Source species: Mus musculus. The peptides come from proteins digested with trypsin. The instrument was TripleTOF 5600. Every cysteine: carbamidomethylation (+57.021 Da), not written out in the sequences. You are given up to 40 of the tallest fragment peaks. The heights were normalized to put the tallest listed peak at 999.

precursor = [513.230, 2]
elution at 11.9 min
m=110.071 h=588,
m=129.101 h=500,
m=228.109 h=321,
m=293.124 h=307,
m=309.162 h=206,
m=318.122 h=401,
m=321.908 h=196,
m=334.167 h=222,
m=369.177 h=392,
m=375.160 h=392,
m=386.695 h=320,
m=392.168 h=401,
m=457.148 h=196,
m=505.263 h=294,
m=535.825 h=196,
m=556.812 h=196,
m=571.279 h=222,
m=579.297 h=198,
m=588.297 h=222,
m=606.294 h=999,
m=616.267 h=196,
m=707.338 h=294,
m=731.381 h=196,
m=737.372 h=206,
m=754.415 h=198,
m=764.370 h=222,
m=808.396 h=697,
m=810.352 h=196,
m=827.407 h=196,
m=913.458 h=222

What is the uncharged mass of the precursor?
Multiplying (m/z − 1.00728) by 2 gives a neutral mass of 1024.445 Da.

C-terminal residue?
R (arginine).

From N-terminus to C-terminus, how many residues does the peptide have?
Residues: 9.

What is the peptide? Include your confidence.
* GCTTTIGCR, 99%

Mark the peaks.
392.168 [y3], 505.263 [y4], 606.294 [y5], 707.338 [y6], 808.396 [y7], 318.122 [y2-17], 588.297 [y5-18], 616.267 [b6-18]